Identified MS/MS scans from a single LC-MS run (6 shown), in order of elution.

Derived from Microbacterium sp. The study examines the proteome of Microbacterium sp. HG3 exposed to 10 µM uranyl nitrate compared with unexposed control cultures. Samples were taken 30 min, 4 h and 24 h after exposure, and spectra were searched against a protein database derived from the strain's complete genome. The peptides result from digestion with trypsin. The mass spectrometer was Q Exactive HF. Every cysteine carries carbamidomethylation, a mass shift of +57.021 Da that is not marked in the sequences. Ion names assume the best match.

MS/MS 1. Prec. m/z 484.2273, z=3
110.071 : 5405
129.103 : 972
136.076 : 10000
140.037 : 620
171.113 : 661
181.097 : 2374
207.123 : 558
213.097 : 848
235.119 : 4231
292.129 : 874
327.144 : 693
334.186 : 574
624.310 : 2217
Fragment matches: {"Imm-H": 110.071, "Imm-Y": 136.076, "int(PH-CO)": 207.123, "y2": 213.097, "int(PH)": 235.119, "b2": 292.129, "y3": 327.144, "int(PHV)": 334.186, "y6": 624.310}
Best match: YQSDPHVPTVNHG
P(correct): 90%
Other possibilities: none
Intensity explained: 85%

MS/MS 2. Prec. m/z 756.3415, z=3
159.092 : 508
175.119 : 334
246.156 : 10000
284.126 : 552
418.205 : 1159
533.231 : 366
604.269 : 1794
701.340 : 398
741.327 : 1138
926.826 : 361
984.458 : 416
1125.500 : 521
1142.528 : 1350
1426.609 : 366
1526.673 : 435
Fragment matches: {"Imm-W": 159.092, "y1": 175.119, "y2": 246.156, "int(PGE)": 284.126, "y4": 418.205, "y5": 533.231, "y6": 604.269, "b6": 701.340, "y7": 741.327, "b9": 984.458, "y11": 1125.500, "b11": 1142.528, "b15": 1526.673}
Best match: SGDWVRPGEASPGETHADGDAR
P(correct): 90%
Other possibilities: none
Intensity explained: 96%

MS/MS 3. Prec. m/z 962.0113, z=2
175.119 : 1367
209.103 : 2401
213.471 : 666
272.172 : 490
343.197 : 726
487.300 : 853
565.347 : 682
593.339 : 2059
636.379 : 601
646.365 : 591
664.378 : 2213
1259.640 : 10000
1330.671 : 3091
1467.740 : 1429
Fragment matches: {"y1": 175.119, "int(HA)": 209.103, "b4": 343.197, "y5": 487.300, "a6": 565.347, "b6": 593.339, "a7": 636.379, "b7-H2O": 646.365, "b7": 664.378, "y13": 1259.640, "y14": 1330.671, "y15": 1467.740}
Best match: ATLGIHAPMATAVSDVAAAR
P(correct): 90%
Other possibilities: none
Intensity explained: 96%

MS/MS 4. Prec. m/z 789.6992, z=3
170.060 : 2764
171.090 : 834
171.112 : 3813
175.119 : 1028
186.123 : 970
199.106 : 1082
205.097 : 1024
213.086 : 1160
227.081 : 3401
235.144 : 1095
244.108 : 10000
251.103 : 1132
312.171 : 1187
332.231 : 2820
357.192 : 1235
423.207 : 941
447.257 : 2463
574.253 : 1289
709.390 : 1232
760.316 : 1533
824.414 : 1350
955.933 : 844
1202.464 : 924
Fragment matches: {"int(GI)": 171.112, "int(GK)": 186.123, "int(TP)": 199.106, "b2": 244.108, "y3": 332.231, "b3": 357.192, "y4": 447.257, "int(PPYTD)": 574.253, "y6": 709.390, "y7": 824.414}
Best match: WGITPPYTDADYYDYVDGKK
P(correct): 90%
Other possibilities: none
Intensity explained: 60%

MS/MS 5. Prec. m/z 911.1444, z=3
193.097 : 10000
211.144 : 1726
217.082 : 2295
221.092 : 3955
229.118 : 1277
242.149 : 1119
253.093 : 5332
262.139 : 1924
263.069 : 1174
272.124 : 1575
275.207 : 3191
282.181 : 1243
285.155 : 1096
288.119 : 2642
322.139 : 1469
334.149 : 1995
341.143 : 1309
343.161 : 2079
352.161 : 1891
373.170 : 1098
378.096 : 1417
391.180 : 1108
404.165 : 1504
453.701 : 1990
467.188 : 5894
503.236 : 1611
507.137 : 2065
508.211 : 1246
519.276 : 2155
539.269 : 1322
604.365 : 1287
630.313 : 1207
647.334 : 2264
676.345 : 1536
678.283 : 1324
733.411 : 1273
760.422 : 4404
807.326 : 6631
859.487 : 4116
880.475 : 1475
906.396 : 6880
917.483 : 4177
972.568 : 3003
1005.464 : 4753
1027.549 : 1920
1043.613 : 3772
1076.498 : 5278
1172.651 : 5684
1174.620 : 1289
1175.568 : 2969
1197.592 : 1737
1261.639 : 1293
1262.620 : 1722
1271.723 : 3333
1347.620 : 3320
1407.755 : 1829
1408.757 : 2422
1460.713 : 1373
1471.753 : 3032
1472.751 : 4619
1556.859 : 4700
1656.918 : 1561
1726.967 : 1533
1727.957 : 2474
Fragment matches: {"int(EV)": 229.118, "int(LQ)": 242.149, "b2": 253.093, "y2": 262.139, "int(VGD)": 272.124, "b3-H2O": 334.149, "int(PNE)": 341.143, "int(NEV)": 343.161, "b3": 352.161, "y3-H2O": 373.170, "y3": 391.180, "b7²⁺": 404.165, "b8²⁺": 453.701, "b4": 467.188, "b9²⁺": 503.236, "y4": 519.276, "y5-NH3": 630.313, "y5": 647.334, "b6": 678.283, "y6": 760.422, "b7": 807.326, "y7": 859.487, "b8": 906.396, "y8": 972.568, "b9": 1005.464, "y9": 1043.613, "b10": 1076.498, "y10": 1172.651, "b11": 1175.568, "y11": 1271.723, "b13": 1347.620, "b14": 1460.713, "y14": 1556.859, "y16": 1726.967, "y16 13C": 1727.957}
Best match: HDVDPNEVVAVGDLVEALVLQKEDK
P(correct): 99%
Other possibilities: none
Intensity explained: 61%
From protein: 30S ribosomal protein S1 (rpsA, A0ACD4B9M4)
Position in protein: 74-98
Probably mixed in: GYTDAVM(+15.99)DDEFPLSM(+15.99)FFETLDKK (3+), giving b2 221.092, y2 275.207, b3 322.139, y5 604.365, y6 733.411, y7 880.475, y8 1027.549, y12 1471.753

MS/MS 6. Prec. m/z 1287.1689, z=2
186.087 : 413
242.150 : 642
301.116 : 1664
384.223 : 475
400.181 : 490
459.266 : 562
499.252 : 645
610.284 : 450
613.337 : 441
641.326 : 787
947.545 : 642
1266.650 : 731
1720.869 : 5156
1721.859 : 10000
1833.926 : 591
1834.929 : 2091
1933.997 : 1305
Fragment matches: {"b2": 242.150, "int(QDG)": 301.116, "int(GQVV)": 384.223, "int(DGQV)": 400.181, "y4": 459.266, "b6": 641.326, "y8": 947.545, "y11": 1266.650, "y15": 1720.869, "y15 13C": 1721.859, "y16": 1833.926}
Best match: IQDGQVVIPELDGFDELFVGINR
P(correct): 90%
Other possibilities: none
Intensity explained: 80%